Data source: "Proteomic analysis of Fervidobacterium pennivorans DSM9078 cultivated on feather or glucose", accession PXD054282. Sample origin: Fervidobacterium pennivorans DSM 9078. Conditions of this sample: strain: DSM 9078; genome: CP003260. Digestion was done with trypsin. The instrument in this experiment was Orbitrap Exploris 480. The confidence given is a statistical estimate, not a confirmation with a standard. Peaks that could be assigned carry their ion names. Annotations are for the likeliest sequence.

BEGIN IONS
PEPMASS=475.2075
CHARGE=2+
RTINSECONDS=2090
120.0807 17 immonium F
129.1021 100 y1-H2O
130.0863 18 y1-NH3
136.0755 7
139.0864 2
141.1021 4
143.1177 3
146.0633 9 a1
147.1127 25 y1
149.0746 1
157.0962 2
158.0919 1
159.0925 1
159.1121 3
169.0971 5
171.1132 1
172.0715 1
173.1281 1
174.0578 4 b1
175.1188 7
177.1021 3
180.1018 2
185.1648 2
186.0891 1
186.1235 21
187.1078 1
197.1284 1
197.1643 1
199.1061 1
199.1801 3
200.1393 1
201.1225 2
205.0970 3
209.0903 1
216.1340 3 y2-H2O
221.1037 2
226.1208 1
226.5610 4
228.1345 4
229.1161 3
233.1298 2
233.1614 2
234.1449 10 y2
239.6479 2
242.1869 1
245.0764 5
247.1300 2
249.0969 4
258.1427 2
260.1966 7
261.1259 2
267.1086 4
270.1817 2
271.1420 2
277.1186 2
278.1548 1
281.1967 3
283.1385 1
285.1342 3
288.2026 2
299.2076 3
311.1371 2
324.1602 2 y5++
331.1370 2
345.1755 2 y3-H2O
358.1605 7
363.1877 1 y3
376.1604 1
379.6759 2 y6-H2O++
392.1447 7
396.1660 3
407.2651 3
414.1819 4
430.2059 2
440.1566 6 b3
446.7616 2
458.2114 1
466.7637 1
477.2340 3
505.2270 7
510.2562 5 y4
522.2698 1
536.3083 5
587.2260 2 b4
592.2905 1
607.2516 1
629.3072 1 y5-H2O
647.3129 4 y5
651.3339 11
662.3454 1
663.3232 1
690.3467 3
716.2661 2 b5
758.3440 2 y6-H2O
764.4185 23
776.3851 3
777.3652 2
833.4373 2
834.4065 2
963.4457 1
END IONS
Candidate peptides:
  [Acetyl]-MEHFESK (confident)
Calculated monoisotopic mass: 948.4011 Da
Precursor error: -0.7 ppm
Protein: D-Lysine 5,6-aminomutase alpha subunit (Ferpe_0545, H9UAZ0)
Location: 1-7
Order not shown by the fragments: none
Probable co-eluting peptide: GKIDEFIK [z=2] - b2 at 186.1235, y2 at 260.1966, b3 at 299.2076, y3 at 407.2651, y4 at 536.3083, y5 at 651.3339, b6 at 690.3467, y6 at 764.4185